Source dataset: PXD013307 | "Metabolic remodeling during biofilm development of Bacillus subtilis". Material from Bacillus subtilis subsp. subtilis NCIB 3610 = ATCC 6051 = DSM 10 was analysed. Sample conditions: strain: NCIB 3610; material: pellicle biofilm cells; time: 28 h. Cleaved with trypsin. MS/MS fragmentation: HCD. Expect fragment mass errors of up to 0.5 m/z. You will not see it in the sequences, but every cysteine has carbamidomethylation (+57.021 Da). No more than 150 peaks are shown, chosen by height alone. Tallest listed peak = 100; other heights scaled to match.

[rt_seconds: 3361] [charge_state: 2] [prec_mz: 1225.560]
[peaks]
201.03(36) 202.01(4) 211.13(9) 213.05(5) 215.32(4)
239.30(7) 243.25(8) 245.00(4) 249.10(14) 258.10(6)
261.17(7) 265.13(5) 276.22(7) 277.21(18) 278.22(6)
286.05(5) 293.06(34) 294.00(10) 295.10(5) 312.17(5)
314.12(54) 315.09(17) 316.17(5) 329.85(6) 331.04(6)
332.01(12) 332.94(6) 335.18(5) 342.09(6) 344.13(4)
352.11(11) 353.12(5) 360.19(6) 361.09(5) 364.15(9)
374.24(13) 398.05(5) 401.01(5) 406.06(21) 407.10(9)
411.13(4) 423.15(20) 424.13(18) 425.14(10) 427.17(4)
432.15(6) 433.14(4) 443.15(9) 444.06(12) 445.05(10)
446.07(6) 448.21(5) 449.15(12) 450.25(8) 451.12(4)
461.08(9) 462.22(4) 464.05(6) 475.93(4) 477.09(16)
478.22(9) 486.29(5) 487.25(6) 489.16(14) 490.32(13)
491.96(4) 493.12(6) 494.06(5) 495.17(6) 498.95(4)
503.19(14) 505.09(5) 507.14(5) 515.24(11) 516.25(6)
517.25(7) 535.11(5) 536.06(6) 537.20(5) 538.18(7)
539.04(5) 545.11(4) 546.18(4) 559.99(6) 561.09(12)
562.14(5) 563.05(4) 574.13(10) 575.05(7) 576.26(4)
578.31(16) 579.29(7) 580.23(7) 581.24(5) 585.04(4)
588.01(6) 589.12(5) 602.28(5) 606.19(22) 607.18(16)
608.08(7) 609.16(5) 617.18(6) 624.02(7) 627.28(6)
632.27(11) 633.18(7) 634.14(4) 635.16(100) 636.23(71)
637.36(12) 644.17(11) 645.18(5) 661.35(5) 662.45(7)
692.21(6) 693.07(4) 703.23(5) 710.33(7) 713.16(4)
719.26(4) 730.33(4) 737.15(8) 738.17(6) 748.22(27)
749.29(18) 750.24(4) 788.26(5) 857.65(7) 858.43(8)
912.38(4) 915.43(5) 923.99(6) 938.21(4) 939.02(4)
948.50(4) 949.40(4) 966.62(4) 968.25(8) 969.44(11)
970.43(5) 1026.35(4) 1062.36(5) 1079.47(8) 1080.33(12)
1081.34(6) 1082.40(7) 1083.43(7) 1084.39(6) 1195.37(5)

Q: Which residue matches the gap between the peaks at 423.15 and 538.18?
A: A gap of 115.03 fits aspartate (D), residue mass 115.03.

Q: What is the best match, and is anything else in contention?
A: AELYEMPLYEENGYLPDFEK (prob. 99%)

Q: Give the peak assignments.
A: y(3) at 423.15 | y(4) at 538.18 | y(5) at 635.16 | y(6) at 748.22 | y(8) at 968.25 | b(2) at 201.03 | b(3) at 314.12 | b(4) at 477.09 | b(5) at 606.19 | b(6) at 737.15 | y(2)-H2O at 258.10 | y(5)-H2O at 617.18 | y(6)-H2O at 730.33 | b(6)-H2O at 719.26 | a(4) at 449.15

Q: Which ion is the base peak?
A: The peak at m/z 635.16 is assigned to y(5), which represents the last 5 residues (PDFEK), charge 1+.

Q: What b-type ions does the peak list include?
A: b2, b3, b4, b5 and b6.

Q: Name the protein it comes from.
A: Transaminase BacF (bacF, P39643), residues 140 to 159.

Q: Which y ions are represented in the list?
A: y3, y4, y5, y6 and y8.